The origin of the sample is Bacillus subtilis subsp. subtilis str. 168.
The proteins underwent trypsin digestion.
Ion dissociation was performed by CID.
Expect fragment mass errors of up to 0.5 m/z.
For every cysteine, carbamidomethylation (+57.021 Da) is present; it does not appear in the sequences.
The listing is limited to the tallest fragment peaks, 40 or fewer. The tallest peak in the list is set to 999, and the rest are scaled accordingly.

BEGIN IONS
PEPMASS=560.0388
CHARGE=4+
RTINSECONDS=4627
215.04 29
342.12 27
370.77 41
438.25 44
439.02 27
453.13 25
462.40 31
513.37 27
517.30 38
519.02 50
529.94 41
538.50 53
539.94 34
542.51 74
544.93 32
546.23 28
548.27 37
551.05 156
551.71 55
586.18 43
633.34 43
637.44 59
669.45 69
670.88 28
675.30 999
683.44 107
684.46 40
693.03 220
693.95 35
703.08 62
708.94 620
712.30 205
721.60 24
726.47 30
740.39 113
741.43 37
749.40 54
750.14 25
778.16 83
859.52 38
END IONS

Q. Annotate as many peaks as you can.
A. 586.18 -> y4 | 675.30 -> y17³⁺ | 683.44 -> y5 | 684.46 -> y5 M+1 | 693.03 -> b12²⁺ | 708.94 -> y18³⁺ | 726.47 -> b7-NH3 | 740.39 -> y6 | 741.43 -> y6 M+1 | 749.40 -> b13²⁺ | 778.16 -> b14²⁺

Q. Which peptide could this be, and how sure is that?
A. ITLTSRAFHNDQLGPFYEK
Chance of being right: 99%

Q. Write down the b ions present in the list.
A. b12, b13 and b14.

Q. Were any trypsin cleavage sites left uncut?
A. After R6; 1 in total.